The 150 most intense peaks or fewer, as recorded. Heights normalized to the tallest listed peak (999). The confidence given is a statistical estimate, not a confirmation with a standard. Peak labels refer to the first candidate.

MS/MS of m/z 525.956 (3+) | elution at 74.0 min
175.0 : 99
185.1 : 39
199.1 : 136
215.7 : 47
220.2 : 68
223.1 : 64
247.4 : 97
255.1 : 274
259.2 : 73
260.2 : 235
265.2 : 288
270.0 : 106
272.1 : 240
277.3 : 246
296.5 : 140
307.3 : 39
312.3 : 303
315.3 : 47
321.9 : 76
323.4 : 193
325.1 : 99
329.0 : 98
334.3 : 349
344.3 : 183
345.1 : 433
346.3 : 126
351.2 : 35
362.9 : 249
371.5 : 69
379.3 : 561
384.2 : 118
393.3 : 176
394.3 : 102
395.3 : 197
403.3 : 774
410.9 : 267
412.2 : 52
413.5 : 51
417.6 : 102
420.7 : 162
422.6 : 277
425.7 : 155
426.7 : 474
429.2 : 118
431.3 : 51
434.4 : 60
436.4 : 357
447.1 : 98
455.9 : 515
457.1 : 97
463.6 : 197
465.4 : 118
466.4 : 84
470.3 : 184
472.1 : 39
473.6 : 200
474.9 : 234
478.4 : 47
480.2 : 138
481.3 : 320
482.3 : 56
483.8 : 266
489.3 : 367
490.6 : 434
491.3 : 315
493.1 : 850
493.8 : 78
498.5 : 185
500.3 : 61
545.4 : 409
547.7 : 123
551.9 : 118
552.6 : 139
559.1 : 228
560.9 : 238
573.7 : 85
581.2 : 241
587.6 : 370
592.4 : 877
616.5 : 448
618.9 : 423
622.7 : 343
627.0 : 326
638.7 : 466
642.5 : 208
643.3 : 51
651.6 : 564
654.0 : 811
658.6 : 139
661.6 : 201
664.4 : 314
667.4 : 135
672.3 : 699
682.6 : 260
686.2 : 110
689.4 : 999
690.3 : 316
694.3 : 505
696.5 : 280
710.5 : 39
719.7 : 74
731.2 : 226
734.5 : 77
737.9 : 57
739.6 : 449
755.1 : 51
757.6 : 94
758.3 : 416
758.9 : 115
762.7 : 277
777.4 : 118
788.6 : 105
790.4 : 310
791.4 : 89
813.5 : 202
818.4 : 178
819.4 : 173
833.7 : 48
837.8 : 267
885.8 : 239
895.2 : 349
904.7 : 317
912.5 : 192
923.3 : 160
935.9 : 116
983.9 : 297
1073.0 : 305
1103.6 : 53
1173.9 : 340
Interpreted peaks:
* 315.3 = y3-NH3
* 344.3 = y8 2+
* 403.3 = y4
* 493.1 = y11 2+
* 545.4 = y6
* 551.9 = b12 2+
* 587.6 = b13 2+
* 592.4 = b6
* 616.5 = y7
* 622.7 = b14 2+
* 642.5 = b15-H2O 2+
* 651.6 = b15 2+
* 654.0 = y14 2+
* 689.4 = b7 or y15 2+
* 758.3 = y9
Top candidate: VVAPPQPEAAAAAAGQK
Reliability: 99%
Close rivals: none
Monoisotopic mass: 1574.8417 Da
Matched intensity: 25%
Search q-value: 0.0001
Species: Bos taurus
Precursor neutral mass: 1574.846 Da
Order not shown by the fragments: V1-A3, P4-Q6, P7-E8, Q16-K17

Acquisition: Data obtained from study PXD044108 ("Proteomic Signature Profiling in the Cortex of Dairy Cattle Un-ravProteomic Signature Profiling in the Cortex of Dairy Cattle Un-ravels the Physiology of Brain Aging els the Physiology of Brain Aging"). The material is from Bos taurus. Sample conditions: material: brain cortex; health: healthy; treatment: adult (7-12 years). Digestion was done with trypsin. Instrument = LTQ Orbitrap; fragmentation = CID. Fragment masses are of low resolution, good to about 0.5 m/z.